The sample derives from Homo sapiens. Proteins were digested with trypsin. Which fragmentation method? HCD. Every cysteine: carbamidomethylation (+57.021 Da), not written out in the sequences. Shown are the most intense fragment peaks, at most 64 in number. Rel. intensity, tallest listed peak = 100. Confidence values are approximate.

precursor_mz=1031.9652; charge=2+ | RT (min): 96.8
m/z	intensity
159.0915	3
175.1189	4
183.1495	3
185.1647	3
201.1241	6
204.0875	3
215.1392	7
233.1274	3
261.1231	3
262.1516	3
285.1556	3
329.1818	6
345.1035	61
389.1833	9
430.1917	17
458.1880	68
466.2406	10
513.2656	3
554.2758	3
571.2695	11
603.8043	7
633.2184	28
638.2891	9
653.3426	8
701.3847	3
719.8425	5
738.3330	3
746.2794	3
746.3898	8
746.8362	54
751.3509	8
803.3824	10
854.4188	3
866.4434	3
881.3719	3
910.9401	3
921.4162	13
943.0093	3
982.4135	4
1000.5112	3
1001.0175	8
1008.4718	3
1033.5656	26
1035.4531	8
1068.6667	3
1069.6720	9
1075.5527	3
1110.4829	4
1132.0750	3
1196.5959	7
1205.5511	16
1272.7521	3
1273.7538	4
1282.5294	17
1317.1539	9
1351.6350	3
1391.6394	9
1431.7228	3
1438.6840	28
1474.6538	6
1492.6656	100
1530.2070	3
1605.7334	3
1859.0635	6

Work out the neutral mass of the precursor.
A neutral mass of 2061.916 Da follows from (m/z − 1.00728) × 2.

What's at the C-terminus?
Arginine, written R.

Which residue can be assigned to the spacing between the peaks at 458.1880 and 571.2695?
gap=113.0815; residue=leucine or isoleucine (L/I); residue mass=113.0841

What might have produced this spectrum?
[Carbamyl]-ADDLLPLGDQTQDGDFGSR
Confidence: high

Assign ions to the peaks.
y14 = 1492.6656; b4 = 458.1880; b3 = 345.1035; y14^2 = 746.8362; a4 = 430.1917; y12 = 1282.5294; b5 = 571.2695; y4 = 466.2406; y15^2 = 803.3824; y6 = 638.2891; y14-18 = 1474.6538; y1 = 175.1189; y10 = 1110.4829; y9 = 982.4135; y8 = 881.3719; y2 = 262.1516

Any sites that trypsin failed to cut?
Zero.